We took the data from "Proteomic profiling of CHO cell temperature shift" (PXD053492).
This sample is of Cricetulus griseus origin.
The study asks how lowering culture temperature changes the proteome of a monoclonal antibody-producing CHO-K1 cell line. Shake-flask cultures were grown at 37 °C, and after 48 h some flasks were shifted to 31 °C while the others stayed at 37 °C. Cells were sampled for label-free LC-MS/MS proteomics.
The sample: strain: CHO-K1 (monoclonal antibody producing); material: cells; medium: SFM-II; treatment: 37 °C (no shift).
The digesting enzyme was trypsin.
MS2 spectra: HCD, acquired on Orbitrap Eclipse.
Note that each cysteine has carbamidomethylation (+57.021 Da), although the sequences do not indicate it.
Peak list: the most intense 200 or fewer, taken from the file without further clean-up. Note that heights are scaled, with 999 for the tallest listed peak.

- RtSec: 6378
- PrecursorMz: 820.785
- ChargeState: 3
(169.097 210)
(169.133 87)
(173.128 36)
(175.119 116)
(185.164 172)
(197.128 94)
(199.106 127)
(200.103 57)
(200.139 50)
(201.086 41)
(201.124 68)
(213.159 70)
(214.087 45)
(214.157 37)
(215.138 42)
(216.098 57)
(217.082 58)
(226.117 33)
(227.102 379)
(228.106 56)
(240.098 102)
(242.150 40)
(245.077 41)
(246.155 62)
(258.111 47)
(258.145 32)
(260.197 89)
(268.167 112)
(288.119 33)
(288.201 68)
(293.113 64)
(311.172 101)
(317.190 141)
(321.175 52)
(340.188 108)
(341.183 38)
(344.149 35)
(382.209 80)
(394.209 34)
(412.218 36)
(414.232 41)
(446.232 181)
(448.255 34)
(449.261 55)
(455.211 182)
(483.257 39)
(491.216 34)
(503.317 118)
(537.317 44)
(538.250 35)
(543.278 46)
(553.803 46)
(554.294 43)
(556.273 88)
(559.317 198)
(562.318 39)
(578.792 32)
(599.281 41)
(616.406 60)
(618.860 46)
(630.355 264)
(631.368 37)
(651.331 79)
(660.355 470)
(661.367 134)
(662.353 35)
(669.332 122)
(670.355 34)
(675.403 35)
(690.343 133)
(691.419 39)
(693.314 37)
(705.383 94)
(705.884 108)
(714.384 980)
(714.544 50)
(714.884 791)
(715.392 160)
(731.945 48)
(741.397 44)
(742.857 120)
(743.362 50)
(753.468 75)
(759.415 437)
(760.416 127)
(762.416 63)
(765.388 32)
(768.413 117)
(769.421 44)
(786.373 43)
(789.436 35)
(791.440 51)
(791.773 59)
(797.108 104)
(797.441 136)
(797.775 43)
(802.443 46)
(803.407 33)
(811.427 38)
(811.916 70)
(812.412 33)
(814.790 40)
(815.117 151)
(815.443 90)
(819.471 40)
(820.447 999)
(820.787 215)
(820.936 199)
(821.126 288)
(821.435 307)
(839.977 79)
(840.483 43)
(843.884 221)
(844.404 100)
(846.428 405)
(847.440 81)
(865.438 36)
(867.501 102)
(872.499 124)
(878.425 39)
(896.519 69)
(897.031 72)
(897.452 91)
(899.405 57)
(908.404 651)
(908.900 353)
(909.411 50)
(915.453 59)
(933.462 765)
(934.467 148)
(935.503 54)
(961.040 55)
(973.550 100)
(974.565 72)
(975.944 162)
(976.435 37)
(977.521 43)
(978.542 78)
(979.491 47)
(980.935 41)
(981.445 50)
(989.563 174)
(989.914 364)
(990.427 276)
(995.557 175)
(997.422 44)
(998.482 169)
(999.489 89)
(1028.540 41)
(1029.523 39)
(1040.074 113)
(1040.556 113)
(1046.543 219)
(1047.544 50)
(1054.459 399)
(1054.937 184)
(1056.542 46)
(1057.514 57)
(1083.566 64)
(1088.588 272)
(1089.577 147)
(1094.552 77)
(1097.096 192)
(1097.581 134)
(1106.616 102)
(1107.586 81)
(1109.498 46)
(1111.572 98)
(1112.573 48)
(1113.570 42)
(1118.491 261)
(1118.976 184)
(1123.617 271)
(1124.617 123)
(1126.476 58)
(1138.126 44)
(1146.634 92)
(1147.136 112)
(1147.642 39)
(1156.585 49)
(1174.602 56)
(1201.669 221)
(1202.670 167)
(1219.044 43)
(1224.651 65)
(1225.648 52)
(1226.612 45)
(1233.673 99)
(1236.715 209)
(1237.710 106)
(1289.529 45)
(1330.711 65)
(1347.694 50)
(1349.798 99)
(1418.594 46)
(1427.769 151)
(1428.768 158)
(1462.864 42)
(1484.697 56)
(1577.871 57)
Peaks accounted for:
260.197	y2 +IK
503.317	y5 +GSV
616.406	y6 +I
753.468	y7 +H
867.501	y8 +N
995.557	y9 +Q
1123.617	y10 +Q
562.318	y10 2+
1236.715	y11 +I
618.860	y11 2+
1349.798	y12 +L
675.403	y12 2+
1462.864	y13 +L
731.945	y13 2+
1577.871	y14 +D
839.977	y15 2+ +T
896.519	y16 2+ +L
961.040	y17 2+ +E
989.563	y18 2+ +G
1040.074	y19 2+ +T
1097.096	y20 2+ +N
1146.634	y21 2+ +V
797.108	y22 3+ +P
169.097	b2 +AP
268.167	b3 +V
382.209	b4 +N
483.257	b5 +T
669.332	b7 +GE
998.482	b10 +LTD
1111.572	b11 +L
1224.651	b12 +L
215.138	y4-NH3 2+
978.542	y9-NH3
1106.616	y10-NH3
553.803	y10-NH3 2+
1088.588	y20-NH3 2+
1138.126	y21-NH3 2+
765.388	b8-NH3
865.438	b9-H2O
1094.552	b11-NH3
1083.566	a11
814.790	precursor-H2O 3+
815.117	precursor-NH3 3+
820.787	precursor 3+
258.145	internal IGS
288.119	internal TGE
311.172	internal PVN
412.218	internal PVNT
797.441	y22 3+ M+1
797.775	y22 3+ M+2
821.126	precursor 3+ M+1
840.483	y15 2+ M+1
999.489	b10 M+1
1112.573	b11 M+1
1113.570	b11 M+2
1124.617	y10 M+1
1147.136	y21 2+ M+1
1147.642	y21 2+ M+2
1225.648	b12 M+1
1237.710	y11 M+1
Match: APVNTGELTDLLIQQNHIGSVIK (99%)
Theoretical neutral mass: 2459.3384 Da
Matched intensity: 24%
Bonds covered: 19 of 22
Species: Cricetulus griseus
Looks chimeric with: AKVDEFPLCGHMVSDEYEQLSSEALEAAR [z=4] - y1 175.119, b2 200.139, y2 246.155, b4 414.232, b5 543.278, y5 559.317, y6 630.355, b6 690.343, y8 846.428, y9 933.462, y10 1046.543, y11 1174.602, b13 1484.697